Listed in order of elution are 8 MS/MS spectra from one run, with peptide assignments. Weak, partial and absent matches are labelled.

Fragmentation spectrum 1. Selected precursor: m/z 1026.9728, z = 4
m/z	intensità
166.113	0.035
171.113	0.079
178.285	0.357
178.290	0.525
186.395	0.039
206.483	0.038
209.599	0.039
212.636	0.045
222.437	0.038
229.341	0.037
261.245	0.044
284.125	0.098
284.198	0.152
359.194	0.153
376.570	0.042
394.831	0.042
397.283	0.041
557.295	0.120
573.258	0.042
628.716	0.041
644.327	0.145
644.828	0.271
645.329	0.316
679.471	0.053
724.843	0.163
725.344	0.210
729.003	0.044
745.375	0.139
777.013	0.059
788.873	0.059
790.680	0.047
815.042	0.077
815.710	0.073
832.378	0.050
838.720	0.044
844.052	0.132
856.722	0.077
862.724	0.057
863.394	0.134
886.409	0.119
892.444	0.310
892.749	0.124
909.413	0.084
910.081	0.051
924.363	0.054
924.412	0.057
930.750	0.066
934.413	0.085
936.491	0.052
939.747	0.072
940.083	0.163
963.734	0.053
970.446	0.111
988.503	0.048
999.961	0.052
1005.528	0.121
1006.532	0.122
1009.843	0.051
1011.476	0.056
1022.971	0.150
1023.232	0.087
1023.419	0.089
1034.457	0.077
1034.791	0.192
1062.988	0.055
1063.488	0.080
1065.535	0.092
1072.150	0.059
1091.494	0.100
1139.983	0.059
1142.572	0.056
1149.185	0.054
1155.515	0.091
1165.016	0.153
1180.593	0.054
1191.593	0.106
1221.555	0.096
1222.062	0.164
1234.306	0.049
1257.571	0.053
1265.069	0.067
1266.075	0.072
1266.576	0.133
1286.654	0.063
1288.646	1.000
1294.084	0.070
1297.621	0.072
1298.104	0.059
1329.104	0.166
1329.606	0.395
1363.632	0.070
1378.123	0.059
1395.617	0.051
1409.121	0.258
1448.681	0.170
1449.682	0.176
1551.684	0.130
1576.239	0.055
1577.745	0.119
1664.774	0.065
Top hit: VALLSGGGSGHEPM(+15.99)HC(+57.02)GYIGQGM(+15.99)LSGAC(+57.02)PGEIFTSPTPDK (confidence 0.99)
Calculated monoisotopic mass: 4103.8486 Da
Intensity explained: 56%
Identified fragments:
| m/z | ion |
|---|---|
| 359.194 | y3 |
| 557.295 | y5 |
| 644.327 | y6 |
| 745.375 | y7 |
| 892.444 | y8 |
| 1005.528 | y9 |
| 1191.593 | y11 |
| 1288.646 | y12 |
| 644.828 | y12^2+ |
| 1448.681 | y13 |
| 724.843 | y13^2+ |
| 788.873 | y15^2+ |
| 171.113 | b2 |
| 284.198 | b3 |
| 397.283 | b4 |
| 936.491 | b11 |
| 1065.535 | b12 |
| 832.378 | b17^2+ |
| 970.446 | b19^2+ |
| 1062.988 | b21^2+ |
| 1091.494 | b22^2+ |
| 1165.016 | b23^2+ |
| 777.013 | b23^3+ |
| 1221.555 | b24^2+ |
| 1265.069 | b25^2+ |
| 862.724 | b26^3+ |
| 1329.104 | b27^2+ |
| 886.409 | b27^3+ |
| 1409.121 | b28^2+ |
| 939.747 | b28^3+ |
| 988.503 | y9-17 |
| 284.125 | internal PGE |
| 645.329 | internal PGEIFT |
| 725.344 | y13^2+ 13C |
| 940.083 | b28^3+ 13C |
| 1006.532 | y9 13C |
| 1063.488 | b21^2+ 13C |
| 1222.062 | b24^2+ 13C |
| 1329.606 | b27^2+ 13C |
| 1449.682 | y13 13C |

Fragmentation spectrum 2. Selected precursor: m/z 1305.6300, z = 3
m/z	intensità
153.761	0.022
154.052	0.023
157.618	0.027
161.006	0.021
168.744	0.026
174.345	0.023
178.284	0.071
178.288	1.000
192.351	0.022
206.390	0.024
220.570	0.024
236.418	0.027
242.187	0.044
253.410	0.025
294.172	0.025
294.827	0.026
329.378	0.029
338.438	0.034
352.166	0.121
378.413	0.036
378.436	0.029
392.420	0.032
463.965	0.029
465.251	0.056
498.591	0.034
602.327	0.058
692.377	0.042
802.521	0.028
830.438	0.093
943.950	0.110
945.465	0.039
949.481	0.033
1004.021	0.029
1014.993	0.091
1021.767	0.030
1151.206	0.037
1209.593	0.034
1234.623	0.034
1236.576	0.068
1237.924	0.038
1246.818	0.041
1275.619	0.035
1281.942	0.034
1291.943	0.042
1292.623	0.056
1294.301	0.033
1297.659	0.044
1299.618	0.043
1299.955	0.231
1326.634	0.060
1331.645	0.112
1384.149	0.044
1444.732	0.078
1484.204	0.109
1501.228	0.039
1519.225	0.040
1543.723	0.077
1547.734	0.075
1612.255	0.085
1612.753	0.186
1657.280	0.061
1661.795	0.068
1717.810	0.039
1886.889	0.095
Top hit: GFFLQVEGASIDKQDHAANPC(+57.02)GQIGETVDLDEAVQR (confidence 0.90)
Calculated monoisotopic mass: 3913.8541 Da
Intensity explained: 41%
Identified fragments:
| m/z | ion |
|---|---|
| 602.327 | y5 |
| 830.438 | y7 |
| 945.465 | y8 |
| 1331.645 | y12 |
| 1444.732 | y13 |
| 1886.889 | y17 |
| 943.950 | y17^2+ |
| 1519.225 | y28^2+ |
| 1547.734 | y29^2+ |
| 1612.255 | y30^2+ |
| 1661.795 | y31^2+ |
| 352.166 | b3 |
| 465.251 | b4 |
| 692.377 | b6 |
| 949.481 | b9 |
| 1014.993 | b19^2+ |
| 1292.623 | b24^2+ |
| 1657.280 | b31^2+ |
| 1299.618 | precursor-18^3+ |
| 1299.955 | precursor-17^3+ |
| 1612.753 | y30^2+ 13C |

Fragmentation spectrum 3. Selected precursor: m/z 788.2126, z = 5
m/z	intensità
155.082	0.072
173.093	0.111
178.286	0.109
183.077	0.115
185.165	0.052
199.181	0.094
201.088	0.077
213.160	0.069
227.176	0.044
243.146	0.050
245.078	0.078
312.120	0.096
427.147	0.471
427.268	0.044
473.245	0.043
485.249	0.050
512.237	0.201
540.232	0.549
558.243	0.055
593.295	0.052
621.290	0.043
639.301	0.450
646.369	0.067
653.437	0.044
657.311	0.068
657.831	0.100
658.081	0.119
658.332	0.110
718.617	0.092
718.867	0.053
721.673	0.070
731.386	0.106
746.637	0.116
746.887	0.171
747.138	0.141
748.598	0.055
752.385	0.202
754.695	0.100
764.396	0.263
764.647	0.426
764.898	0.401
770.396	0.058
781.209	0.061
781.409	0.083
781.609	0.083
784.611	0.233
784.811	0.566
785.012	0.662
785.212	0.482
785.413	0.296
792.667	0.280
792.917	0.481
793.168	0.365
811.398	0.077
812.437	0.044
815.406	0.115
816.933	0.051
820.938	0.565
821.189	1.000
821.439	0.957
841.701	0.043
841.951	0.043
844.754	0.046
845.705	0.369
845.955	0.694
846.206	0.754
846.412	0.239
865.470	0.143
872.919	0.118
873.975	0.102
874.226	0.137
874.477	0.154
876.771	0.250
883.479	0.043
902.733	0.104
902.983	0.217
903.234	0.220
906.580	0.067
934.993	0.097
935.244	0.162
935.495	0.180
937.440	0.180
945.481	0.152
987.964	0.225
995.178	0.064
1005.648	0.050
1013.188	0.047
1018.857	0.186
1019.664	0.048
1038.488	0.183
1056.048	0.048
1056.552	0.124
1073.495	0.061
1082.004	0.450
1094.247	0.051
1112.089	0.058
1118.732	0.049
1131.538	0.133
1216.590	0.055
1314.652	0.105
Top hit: EAEDLVLIALNKPVGIVSTTEDGERDNIVDFVNHSK (confidence 0.99)
Calculated monoisotopic mass: 3936.0116 Da
Intensity explained: 43%
Identified fragments:
| m/z | ion |
|---|---|
| 485.249 | y4 |
| 731.386 | y6 |
| 846.412 | y7 |
| 945.481 | y8 |
| 473.245 | y8^2+ |
| 815.406 | y14^2+ |
| 872.919 | y15^2+ |
| 937.440 | y16^2+ |
| 987.964 | y17^2+ |
| 1038.488 | y18^2+ |
| 1082.004 | y19^2+ |
| 721.673 | y19^3+ |
| 1131.538 | y20^2+ |
| 754.695 | y20^3+ |
| 1216.590 | y22^2+ |
| 811.398 | y22^3+ |
| 1314.652 | y24^2+ |
| 876.771 | y24^3+ |
| 995.178 | y27^3+ |
| 1018.857 | y28^3+ |
| 1056.552 | y29^3+ |
| 1094.247 | y30^3+ |
| 201.088 | b2 |
| 558.243 | b5 |
| 657.311 | b6 |
| 770.396 | b7 |
| 883.479 | b8 |
| 1073.495 | y19-17^2+ |
| 183.077 | b2-18 |
| 312.120 | b3-18 |
| 427.147 | b4-18 |
| 540.232 | b5-18 |
| 639.301 | b6-18 |
| 752.385 | b7-18 |
| 865.470 | b8-18 |
| 646.369 | b12-18^2+ |
| 173.093 | a2 |
| 784.611 | precursor-18^5+ |
| 784.811 | precursor-17^5+ |
| 427.268 | internal ALNK |
| 785.012 | precursor-17^5+ 13C |
| 785.212 | precursor-17^5+ 13C2 |
| 785.413 | precursor-17^5+ 13C3 |

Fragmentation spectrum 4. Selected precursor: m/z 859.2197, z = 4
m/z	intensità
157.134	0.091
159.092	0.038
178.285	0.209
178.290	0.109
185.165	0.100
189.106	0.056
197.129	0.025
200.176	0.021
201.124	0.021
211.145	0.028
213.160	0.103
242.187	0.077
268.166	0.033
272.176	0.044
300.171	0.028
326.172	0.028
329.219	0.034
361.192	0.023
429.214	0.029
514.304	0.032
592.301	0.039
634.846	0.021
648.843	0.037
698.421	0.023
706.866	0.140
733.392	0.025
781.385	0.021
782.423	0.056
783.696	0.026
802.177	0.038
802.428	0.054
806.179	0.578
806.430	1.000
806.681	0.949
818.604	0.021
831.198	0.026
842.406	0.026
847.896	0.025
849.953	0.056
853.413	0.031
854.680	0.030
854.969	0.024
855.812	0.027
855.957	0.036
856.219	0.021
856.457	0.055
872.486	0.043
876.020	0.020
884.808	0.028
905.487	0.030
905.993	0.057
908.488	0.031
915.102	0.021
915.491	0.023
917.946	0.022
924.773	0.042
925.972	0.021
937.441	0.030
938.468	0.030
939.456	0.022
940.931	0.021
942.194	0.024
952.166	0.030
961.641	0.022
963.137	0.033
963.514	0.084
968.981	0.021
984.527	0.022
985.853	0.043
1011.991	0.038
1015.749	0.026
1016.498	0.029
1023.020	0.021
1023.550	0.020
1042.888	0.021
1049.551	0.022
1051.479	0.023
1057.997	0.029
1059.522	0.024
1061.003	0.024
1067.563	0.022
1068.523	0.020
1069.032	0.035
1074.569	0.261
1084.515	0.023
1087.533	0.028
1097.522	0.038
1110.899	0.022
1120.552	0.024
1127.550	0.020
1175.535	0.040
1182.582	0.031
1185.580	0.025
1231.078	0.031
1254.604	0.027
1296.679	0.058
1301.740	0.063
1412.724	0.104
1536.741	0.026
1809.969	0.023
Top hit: IVPGLTMAALSFGHLPAVFVPSGPMASGLPNKEK (confidence 0.60); anything else (confidence 0.40)
Identified fragments:
| m/z | ion |
|---|---|
| 872.486 | y8 |
| 1074.569 | y10 |
| 1412.724 | y14 |
| 706.866 | y14^2+ |
| 963.514 | y19^2+ |
| 806.179 | y32^4+ |
| 213.160 | b2 |
| 185.165 | a2 |
| 806.430 | y32^4+ 13C |
| 806.681 | y32^4+ 13C2 |

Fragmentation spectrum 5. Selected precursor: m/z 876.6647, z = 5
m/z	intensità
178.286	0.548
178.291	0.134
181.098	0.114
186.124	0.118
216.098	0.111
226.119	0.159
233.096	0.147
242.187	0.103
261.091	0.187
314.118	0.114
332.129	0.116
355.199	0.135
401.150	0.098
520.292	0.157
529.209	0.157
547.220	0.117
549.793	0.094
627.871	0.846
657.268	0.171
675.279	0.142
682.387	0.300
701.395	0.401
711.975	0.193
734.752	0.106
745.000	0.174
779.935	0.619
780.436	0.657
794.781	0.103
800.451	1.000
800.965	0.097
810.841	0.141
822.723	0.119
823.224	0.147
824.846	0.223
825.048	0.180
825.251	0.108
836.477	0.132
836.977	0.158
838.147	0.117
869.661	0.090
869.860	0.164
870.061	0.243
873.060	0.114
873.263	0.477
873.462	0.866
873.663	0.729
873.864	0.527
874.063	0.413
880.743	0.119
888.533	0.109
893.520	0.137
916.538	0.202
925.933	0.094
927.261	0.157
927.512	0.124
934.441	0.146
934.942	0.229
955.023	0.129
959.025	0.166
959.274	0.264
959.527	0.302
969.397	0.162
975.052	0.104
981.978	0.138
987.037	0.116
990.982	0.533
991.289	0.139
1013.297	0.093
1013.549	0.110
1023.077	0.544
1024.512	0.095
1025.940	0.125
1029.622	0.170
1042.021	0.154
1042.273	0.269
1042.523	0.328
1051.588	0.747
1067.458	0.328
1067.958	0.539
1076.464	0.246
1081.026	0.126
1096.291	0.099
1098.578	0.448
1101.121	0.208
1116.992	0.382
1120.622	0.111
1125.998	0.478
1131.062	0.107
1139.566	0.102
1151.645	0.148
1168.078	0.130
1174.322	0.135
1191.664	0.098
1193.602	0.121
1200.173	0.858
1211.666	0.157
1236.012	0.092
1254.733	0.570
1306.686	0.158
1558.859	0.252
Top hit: EMASQQGETMSGPLHIGLIPTVGPYLLPHIIPMLHQTFPK (confidence 0.90)
Calculated monoisotopic mass: 4378.2680 Da
Intensity explained: 53%
Identified fragments:
| m/z | ion |
|---|---|
| 1098.578 | y9 |
| 549.793 | y9^2+ |
| 1211.666 | y10 |
| 1558.859 | y13 |
| 779.935 | y13^2+ |
| 520.292 | y13^3+ |
| 836.477 | y14^2+ |
| 1023.077 | y17^2+ |
| 682.387 | y17^3+ |
| 1051.588 | y18^2+ |
| 701.395 | y18^3+ |
| 1101.121 | y19^2+ |
| 1151.645 | y20^2+ |
| 1200.173 | y21^2+ |
| 800.451 | y21^3+ |
| 838.147 | y22^3+ |
| 1096.291 | y30^3+ |
| 261.091 | b2 |
| 332.129 | b3 |
| 547.220 | b5 |
| 675.279 | b6 |
| 934.441 | b18^2+ |
| 990.982 | b19^2+ |
| 1139.566 | b22^2+ |
| 1168.078 | b23^2+ |
| 1191.664 | y21-17^2+ |
| 314.118 | b3-18 |
| 401.150 | b4-18 |
| 529.209 | b5-18 |
| 657.268 | b6-18 |
| 925.933 | b18-17^2+ |
| 981.978 | b19-18^2+ |
| 1081.026 | b21-18^2+ |
| 1131.062 | b22-17^2+ |
| 233.096 | a2 |
| 873.060 | precursor-18^5+ |
| 873.263 | precursor-17^5+ |
| 355.199 | internal SGPL |
| 780.436 | y13^2+ 13C |
| 836.977 | y14^2+ 13C |
| 873.462 | precursor-17^5+ 13C |
| 873.663 | precursor-17^5+ 13C2 |
| 873.864 | precursor-17^5+ 13C3 |
| 934.942 | b18^2+ 13C |

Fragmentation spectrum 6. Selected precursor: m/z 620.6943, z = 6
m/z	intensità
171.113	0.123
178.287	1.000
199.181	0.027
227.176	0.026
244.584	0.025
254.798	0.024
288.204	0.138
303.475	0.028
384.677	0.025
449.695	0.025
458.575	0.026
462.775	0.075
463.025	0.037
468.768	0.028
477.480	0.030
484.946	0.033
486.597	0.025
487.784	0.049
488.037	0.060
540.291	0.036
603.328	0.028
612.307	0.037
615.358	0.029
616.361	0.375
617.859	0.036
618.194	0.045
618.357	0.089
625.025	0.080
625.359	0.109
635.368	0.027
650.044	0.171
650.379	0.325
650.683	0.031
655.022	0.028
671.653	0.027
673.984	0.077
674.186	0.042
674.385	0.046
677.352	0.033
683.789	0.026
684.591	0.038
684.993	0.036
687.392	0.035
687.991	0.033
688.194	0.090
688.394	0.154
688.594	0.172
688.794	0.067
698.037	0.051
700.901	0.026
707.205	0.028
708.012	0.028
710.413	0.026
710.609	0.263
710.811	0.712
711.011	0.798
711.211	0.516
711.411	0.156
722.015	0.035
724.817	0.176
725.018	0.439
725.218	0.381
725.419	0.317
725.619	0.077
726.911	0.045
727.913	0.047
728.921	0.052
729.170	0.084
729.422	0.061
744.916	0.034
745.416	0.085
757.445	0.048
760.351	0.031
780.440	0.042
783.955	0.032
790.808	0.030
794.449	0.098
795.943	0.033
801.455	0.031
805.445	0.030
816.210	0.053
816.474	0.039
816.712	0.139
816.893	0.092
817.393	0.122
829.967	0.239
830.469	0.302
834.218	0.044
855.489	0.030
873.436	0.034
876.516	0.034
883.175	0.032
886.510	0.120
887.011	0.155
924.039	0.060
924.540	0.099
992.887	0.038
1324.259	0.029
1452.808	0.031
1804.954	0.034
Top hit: VALATTHLPLRDIADAITPALLHEVIAILHHDLR (confidence 0.90)
Calculated monoisotopic mass: 3718.1046 Da
Intensity explained: 25%
Identified fragments:
| m/z | ion |
|---|---|
| 288.204 | y2 |
| 540.291 | y4 |
| 677.352 | y5 |
| 487.784 | y8^2+ |
| 1452.808 | y12 |
| 726.911 | y12^2+ |
| 484.946 | y12^3+ |
| 924.039 | y16^2+ |
| 616.361 | y16^3+ |
| 650.044 | y17^3+ |
| 171.113 | b2 |
| 794.449 | b15^2+ |
| 829.967 | b16^2+ |
| 886.510 | b17^2+ |
| 625.025 | b18^3+ |
| 617.859 | precursor-17^6+ |
| 625.359 | b18^3+ 13C |
| 650.379 | y17^3+ 13C |
| 830.469 | b16^2+ 13C |
| 887.011 | b17^2+ 13C |
| 924.540 | y16^2+ 13C |

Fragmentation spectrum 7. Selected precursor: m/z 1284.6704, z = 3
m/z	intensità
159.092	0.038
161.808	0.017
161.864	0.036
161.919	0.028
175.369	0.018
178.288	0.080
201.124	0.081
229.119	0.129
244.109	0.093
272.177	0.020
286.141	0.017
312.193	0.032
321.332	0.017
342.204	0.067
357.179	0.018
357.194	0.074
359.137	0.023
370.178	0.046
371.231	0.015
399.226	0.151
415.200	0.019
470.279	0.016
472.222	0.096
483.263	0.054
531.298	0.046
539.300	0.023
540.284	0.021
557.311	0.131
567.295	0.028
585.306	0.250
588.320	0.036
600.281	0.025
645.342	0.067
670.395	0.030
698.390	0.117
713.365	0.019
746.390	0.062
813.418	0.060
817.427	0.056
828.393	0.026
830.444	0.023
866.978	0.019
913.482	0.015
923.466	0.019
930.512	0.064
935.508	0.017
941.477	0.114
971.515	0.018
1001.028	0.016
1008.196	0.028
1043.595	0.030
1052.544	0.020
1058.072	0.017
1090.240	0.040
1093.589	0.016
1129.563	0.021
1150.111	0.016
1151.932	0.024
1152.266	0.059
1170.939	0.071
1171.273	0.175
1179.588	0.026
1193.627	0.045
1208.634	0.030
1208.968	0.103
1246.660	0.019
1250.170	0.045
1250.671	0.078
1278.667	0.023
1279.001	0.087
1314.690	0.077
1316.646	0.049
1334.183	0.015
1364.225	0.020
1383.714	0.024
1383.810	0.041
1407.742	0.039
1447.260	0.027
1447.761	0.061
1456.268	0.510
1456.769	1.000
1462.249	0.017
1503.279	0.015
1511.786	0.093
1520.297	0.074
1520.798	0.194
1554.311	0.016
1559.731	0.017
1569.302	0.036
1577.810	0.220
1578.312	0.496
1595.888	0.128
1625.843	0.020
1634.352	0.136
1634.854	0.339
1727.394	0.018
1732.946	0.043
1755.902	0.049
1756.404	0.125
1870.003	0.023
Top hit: DLIGWIDQPSVELSNALMHHPDINLILATGGPGMVK (confidence 0.99)
Calculated monoisotopic mass: 3850.9750 Da
Intensity explained: 87%
Identified fragments:
| m/z | ion |
|---|---|
| 531.298 | y5 |
| 588.320 | y6 |
| 645.342 | y7 |
| 746.390 | y8 |
| 817.427 | y9 |
| 930.512 | y10 |
| 1043.595 | y11 |
| 1383.810 | y14 |
| 1595.888 | y16 |
| 1732.946 | y17 |
| 866.978 | y17^2+ |
| 1870.003 | y18 |
| 935.508 | y18^2+ |
| 1001.028 | y19^2+ |
| 1150.111 | y22^2+ |
| 1193.627 | y23^2+ |
| 1250.170 | y24^2+ |
| 1314.690 | y25^2+ |
| 1364.225 | y26^2+ |
| 1407.742 | y27^2+ |
| 1456.268 | y28^2+ |
| 1520.297 | y29^2+ |
| 1577.810 | y30^2+ |
| 1634.352 | y31^2+ |
| 1727.394 | y32^2+ |
| 1755.902 | y33^2+ |
| 1170.939 | y33^3+ |
| 1208.634 | y34^3+ |
| 229.119 | b2 |
| 342.204 | b3 |
| 399.226 | b4 |
| 585.306 | b5 |
| 698.390 | b6 |
| 813.418 | b7 |
| 941.477 | b8 |
| 913.482 | y10-17 |
| 1447.260 | y28-18^2+ |
| 1447.761 | y28-17^2+ |
| 1511.786 | y29-17^2+ |
| 1569.302 | y30-17^2+ |
| 1625.843 | y31-17^2+ |
| 567.295 | b5-18 |
| 923.466 | b8-18 |
| 201.124 | a2 |
| 371.231 | a4 |
| 557.311 | a5 |
| 670.395 | a6 |
| 1278.667 | precursor-18^3+ |
| 1279.001 | precursor-17^3+ |
| 244.109 | internal GW |
| 357.179 | internal IDQ |
| 357.194 | internal IGW |
| 415.200 | internal WID |
| 470.279 | internal LIGW |
| 472.222 | internal GWID |
| 159.092 | immonium W |
| 1171.273 | y33^3+ 13C |
| 1208.968 | y34^3+ 13C |
| 1250.671 | y24^2+ 13C |
| 1456.769 | y28^2+ 13C |
| 1520.798 | y29^2+ 13C |
| 1578.312 | y30^2+ 13C |
| 1634.854 | y31^2+ 13C |
| 1756.404 | y33^2+ 13C |

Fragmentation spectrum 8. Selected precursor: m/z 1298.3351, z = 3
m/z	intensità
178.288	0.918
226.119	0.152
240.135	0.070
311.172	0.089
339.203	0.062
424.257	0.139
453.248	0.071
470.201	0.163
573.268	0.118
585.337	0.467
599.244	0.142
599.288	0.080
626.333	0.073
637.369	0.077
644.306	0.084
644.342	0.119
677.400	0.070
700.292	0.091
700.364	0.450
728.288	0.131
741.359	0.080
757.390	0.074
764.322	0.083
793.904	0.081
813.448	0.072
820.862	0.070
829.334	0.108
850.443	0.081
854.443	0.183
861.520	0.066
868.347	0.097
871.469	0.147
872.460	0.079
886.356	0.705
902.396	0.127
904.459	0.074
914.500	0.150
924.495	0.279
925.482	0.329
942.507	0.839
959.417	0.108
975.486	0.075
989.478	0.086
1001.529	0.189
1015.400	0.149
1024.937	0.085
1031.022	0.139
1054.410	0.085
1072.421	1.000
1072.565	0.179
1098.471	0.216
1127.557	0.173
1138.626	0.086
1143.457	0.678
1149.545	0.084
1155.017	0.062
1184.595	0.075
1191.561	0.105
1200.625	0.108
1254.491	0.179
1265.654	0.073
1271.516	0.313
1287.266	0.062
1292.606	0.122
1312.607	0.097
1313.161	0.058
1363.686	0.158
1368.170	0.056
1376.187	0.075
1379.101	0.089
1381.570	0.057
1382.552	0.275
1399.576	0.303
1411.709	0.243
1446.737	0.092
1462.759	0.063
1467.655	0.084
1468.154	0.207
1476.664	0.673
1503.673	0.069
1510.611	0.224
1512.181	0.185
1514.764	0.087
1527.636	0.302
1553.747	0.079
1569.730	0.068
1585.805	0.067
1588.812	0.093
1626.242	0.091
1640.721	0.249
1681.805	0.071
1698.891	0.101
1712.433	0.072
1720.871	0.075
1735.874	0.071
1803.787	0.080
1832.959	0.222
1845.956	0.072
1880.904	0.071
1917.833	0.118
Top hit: ALPAAPGVAIAEGWQDATLPLMEQVYQASTLDPALER (confidence 0.90)
Calculated monoisotopic mass: 3891.9717 Da
Intensity explained: 15%
Identified fragments:
| m/z | ion |
|---|---|
| 585.337 | y5 |
| 700.364 | y6 |
| 813.448 | y7 |
| 914.500 | y8 |
| 1001.529 | y9 |
| 1072.565 | y10 |
| 1200.625 | y11 |
| 1363.686 | y12 |
| 1462.759 | y13 |
| 1031.022 | y18^2+ |
| 424.257 | b5 |
| 677.400 | b8 |
| 861.520 | b10 |
| 1832.959 | b19 |
Likely interfering peptide: GTFPQLNLAPVNFDALFMNYLQQQAGEGTEEHQDA, charge 3, m/z 1298.61; its peaks: y4 470.201, y5 599.244, b6 644.342, y6 728.288, y7 829.334, b8 871.469, y8 886.356, b9 942.507, y9 1015.400, y10 1072.421, b11 1138.626, y11 1143.457, y12 1271.516, y13 1399.576, b14 1514.764, y14 1527.636, b15 1585.805, y15 1640.721, b16 1698.891, y16 1803.787, b17 1845.956, y17 1917.833

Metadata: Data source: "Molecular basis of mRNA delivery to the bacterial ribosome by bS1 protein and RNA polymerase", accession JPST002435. Species sampled: Escherichia coli. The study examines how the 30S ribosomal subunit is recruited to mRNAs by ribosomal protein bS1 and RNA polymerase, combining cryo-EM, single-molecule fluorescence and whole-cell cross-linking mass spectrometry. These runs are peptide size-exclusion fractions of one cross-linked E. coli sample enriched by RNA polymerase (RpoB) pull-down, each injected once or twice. Proteolysis: trypsin. Instrument: Orbitrap Fusion Lumos, HCD.